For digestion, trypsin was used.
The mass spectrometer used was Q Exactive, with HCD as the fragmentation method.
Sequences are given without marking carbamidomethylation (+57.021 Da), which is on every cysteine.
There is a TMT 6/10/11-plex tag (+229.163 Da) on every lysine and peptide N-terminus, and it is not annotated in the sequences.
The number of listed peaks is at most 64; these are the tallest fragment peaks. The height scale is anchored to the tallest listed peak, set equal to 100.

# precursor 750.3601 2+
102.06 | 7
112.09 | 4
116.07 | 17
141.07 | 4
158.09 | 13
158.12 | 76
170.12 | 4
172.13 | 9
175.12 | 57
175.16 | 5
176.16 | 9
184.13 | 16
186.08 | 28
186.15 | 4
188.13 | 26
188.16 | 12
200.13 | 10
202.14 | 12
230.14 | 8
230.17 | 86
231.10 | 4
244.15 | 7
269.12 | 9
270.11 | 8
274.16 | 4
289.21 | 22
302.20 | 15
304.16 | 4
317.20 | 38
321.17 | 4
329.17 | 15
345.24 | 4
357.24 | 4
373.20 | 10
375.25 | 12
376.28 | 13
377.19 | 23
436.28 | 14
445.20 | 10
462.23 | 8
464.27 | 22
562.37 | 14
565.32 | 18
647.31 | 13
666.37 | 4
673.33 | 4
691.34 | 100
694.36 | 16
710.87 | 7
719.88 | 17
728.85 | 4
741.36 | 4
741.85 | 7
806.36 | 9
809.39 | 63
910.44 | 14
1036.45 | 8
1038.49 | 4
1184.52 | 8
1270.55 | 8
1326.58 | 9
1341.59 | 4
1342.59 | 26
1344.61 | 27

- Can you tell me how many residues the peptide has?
  Peptide length = 11 residues.

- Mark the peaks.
  - 175.12: y1 +R
- 304.16: y2 +E
- 462.23: y4 +GT
- 691.34: y6 +TQ
- 806.36: y7 +D
- 1036.45: y9 +TE
- 317.20: b1 +S
- 464.27: b2 +F
- 565.32: b3 +T
- 694.36: b4 +E
- 809.39: b5 +D
- 910.44: b6 +T
- 1038.49: b7 +Q
- 158.09: y1-NH3
- 445.20: y4-NH3
- 673.33: y6-H2O
- 289.21: a1
- 436.28: a2
- 666.37: a4
- 741.36: precursor-H2O++
- 741.85: precursor-NH3++
- 231.10: internal-TE
- 102.06: Imm-E
- 112.09: Imm-R-NH3
- 230.17: whole tag

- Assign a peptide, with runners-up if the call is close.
  SFTEDTQGTER, secure, 99%